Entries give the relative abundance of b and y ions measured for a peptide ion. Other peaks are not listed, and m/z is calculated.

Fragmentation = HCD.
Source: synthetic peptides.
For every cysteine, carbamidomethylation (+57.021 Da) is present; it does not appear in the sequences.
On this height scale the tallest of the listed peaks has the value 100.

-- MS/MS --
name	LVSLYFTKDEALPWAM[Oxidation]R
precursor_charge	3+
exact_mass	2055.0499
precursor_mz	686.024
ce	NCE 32
M/Z,norm. int.,ion
1480.73,1,y12
1380.74,2,b12
1333.66,4,y11
1267.66,13,b11
1232.61,3,y10
1196.62,4,b10
1104.51,10,y9
1067.58,3,b9
989.49,5,y8
971.99,7,y16^2
952.55,1,b8
922.46,27,y15^2
860.44,8,y7
824.46,2,b7
822.40,13,y13^2
789.41,9,y6
740.87,7,y12^2
723.41,2,b6
676.32,100,y5
667.33,7,y11^2
616.81,5,y10^2
598.81,1,b10^2
579.27,17,y4
576.34,2,b5
413.28,2,b4
395.21,3,y6^2
393.19,12,y3
338.67,60,y5^2
322.15,2,y2
300.19,12,b3
290.14,1,y4^2
213.16,34,b2
175.12,9,y1

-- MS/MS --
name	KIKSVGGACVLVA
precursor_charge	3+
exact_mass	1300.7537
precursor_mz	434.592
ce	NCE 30
M/Z,norm. int.,ion
1113.64,3,b11
1000.56,20,b10
901.49,18,b9
741.46,10,b8
670.42,3,b7
613.40,3,b6
606.86,1,b12^2
557.33,20,b11^2
556.38,9,b5
500.78,86,b10^2
451.25,100,b9^2
371.23,8,b8^2
370.28,4,b3
242.19,10,b2
189.12,56,y2

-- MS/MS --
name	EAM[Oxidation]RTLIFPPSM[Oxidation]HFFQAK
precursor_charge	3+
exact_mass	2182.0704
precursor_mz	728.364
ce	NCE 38
M/Z,norm. int.,ion
1108.52,30,y9
978.51,75,b8
924.44,13,y7
831.44,100,b7
777.40,35,y6
718.36,72,b6
640.35,33,y5
605.27,13,b5
603.29,32,y10^2
554.77,13,y9^2
493.28,31,y4
359.68,10,b6^2
218.15,13,y2
201.09,8,b2
147.11,87,y1

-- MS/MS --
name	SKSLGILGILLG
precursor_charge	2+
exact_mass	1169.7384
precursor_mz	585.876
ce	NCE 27
M/Z,norm. int.,ion
982.63,100,b10
869.55,87,b9
756.46,20,b8
699.44,10,b7
586.36,73,b6
491.82,18,b10^2
435.28,21,b9^2
302.21,23,y3
216.13,8,b2
189.12,73,y2

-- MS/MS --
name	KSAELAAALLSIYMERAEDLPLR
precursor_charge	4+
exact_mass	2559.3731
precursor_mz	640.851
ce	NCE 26
M/Z,norm. int.,ion
1055.61,4,b11
968.58,4,b10
945.51,3,y16^2
909.99,6,y15^2
855.49,37,b9
853.45,34,y14^2
813.45,3,y7
796.91,100,y13^2
753.39,27,y12^2
742.41,37,y6
696.85,78,y11^2
671.37,12,b7
615.32,25,y10^2
600.34,6,b6
569.30,3,y14^3
549.80,6,y9^2
529.30,2,b5
528.31,6,b11^2
498.34,14,y4
484.79,6,b10^2
428.25,12,b9^2
385.26,3,y3
371.71,10,y6^2
336.19,4,b7^2
175.12,4,y1

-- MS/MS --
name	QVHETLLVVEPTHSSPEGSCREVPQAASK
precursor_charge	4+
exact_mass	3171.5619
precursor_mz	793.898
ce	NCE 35
M/Z,norm. int.,ion
1515.72,18,y14
1077.50,19,y20^2
1014.51,17,b19^2
1012.98,71,y19^2
920.52,51,b8
913.93,33,y17^2
845.40,51,y16^2
821.45,100,b7
801.88,14,y15^2
758.36,31,y14^2
708.37,71,b6
675.65,23,y19^3
643.30,11,y18^3
609.62,23,y17^3
601.33,66,y6
595.28,26,b5
494.24,12,b4
376.22,32,y4
365.19,18,b3
305.18,26,y3
234.14,53,y2
228.13,16,b2
147.11,40,y1

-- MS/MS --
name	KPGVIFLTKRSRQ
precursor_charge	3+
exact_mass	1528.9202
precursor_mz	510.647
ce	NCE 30
M/Z,norm. int.,ion
701.42,100,y12^2
652.89,27,y11^2
624.38,3,y10^2
574.85,7,y9^2
518.31,3,y8^2
444.77,1,y7^2
390.21,1,y3
382.24,1,b4
226.15,3,b2
147.08,7,y1

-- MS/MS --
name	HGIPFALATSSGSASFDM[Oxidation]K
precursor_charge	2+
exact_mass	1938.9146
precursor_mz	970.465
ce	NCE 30
M/Z,norm. int.,ion
1646.78,7,b17
1632.76,28,y16
1535.70,2,y15
1388.64,3,y14
1317.60,3,y13
1297.65,2,b14
1204.52,13,y12
1133.48,10,y11
1032.43,6,y10
945.40,6,y9
908.50,2,b9
873.42,2,y17^2
858.37,2,y8
816.88,3,y16^2
807.45,7,b8
736.41,12,b7
714.31,2,y6
643.28,6,y5
623.33,9,b6
556.24,3,y4
552.29,3,b5
409.18,6,y3
405.22,2,b4
308.17,100,b3
294.15,22,y2
195.09,57,b2
147.11,2,y1

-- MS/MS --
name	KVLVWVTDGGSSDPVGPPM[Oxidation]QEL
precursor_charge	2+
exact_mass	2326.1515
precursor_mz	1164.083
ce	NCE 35
M/Z,norm. int.,ion
1540.80,4,b15
1344.68,16,b13
1055.59,5,b10
983.49,18,y9
941.55,17,b8
826.52,7,b7
787.37,60,y7
730.34,100,y6
725.47,33,b6
633.29,47,y5
626.40,26,b5
536.24,9,y4
440.32,27,b4
389.20,10,y3
341.25,11,b3
132.10,8,y1